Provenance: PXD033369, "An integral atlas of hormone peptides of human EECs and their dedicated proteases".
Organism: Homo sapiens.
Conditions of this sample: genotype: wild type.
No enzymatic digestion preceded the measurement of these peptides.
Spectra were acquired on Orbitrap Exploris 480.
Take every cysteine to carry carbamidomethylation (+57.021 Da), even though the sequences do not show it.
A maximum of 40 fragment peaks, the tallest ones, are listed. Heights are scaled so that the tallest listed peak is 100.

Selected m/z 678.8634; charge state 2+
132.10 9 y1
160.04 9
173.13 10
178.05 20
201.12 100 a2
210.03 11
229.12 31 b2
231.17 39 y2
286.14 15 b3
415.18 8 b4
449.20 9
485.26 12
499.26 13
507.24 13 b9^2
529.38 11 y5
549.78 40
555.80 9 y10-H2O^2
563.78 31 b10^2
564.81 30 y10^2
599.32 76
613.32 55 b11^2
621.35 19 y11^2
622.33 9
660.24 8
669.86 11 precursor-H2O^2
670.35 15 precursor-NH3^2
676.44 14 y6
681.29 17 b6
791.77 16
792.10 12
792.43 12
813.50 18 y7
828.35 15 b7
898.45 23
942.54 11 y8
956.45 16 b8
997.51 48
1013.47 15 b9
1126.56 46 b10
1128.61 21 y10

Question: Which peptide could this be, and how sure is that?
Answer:
* DLGEEHFKGLVL (confidence 0.99)